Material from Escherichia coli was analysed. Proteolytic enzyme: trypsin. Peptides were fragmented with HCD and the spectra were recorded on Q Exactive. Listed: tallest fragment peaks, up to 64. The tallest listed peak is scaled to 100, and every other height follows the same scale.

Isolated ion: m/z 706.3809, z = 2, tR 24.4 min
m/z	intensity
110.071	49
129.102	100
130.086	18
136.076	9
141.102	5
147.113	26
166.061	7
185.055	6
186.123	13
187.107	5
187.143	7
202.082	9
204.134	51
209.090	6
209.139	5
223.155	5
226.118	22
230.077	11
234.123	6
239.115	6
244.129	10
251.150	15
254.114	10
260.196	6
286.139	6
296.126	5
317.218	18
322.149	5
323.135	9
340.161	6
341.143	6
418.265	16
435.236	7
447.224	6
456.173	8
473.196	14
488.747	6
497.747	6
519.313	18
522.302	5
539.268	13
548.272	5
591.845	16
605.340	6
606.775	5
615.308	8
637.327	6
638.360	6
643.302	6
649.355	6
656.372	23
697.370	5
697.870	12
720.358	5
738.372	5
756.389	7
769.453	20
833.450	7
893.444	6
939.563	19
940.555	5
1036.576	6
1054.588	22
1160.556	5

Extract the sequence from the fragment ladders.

Precursor m/z = 706.3809, charge = 2+, neutral mass = 1410.747 Da.

Reading from the C-terminal end, the y series starts at water plus a proton (19.018):
y1 147.113: +128.095 = K
y2 204.134: +57.021 = G
y3 317.218: +113.084 = L/I
y4 418.265: +101.047 = T
y5 519.313: +101.048 = T
y6 656.372: +137.059 = H
y7 769.453: +113.081 = L/I
y9 939.563: +170.110 = a mass that would fit A + V, or G + L/I
y10 1054.588: +115.025 = a gap consistent with D
End of the y ladder to MH+: 357.17 = a gap that this step does not resolve

The b series goes from the N-terminus, and its starting value is a proton (1.007):
b2 230.077: +229.070 = a mass that would fit D + N
b4 473.196: +243.119 = a mass that would fit D + K, or G + W, or R + S
b6 643.302: +170.106 = a mass that would fit A + V, or G + L/I
b7 756.389: +113.087 = L/I
b8 893.444: +137.055 = H

Between the cleavages of b 230.077 and y 1054.588, by the precursor mass: 128.10 = K

Together the steps give <gap 229.070>K<gap 115.025><gap 170.106>LHTTLGK, with each open stretch written as its mass. L stands for leucine or isoleucine, which have the same mass.

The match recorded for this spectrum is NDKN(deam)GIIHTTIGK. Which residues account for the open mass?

ND weighs 229.070, for the gap of 229.070.
N(deam) weighs 115.027, for the gap of 115.025.
GI weighs 170.106, for the gap of 170.106.
Its calculated mass is 1410.747 Da, and the precursor gives 1410.747.

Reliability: confident
Fragment assignments:
- imm H, 110.071
- y1-H2O, 129.102
- y1-NH3, 130.086
- y1, 147.113
- y2-H2O, 186.123
- y2-NH3, 187.107
- a2, 202.082
- y2, 204.134
- internal IH-CO, 223.155
- b2, 230.077
- internal HT, 239.115
- internal DK, 244.129
- internal IH, 251.150
- internal N(deam)GI, 286.139
- y3, 317.218
- b3-H2O, 340.161
- b3-NH3, 341.143
- y4, 418.265
- b8^2+, 447.224
- b4-NH3, 456.173
- b4, 473.196
- b9-H2O^2+, 488.747
- b9^2+, 497.747
- y5, 519.313
- b10-H2O^2+, 539.268
- b10^2+, 548.272
- y11^2+, 591.845
- a6, 615.308
- y6-H2O, 638.360
- b6, 643.302
- y12^2+, 649.355
- y6, 656.372
- parent-H2O^2+, 697.370
- parent-NH3^2+, 697.870
- b7-H2O, 738.372
- b7, 756.389
- y7, 769.453
- b8, 893.444
- y9, 939.563
- y10-H2O, 1036.576
- y10, 1054.588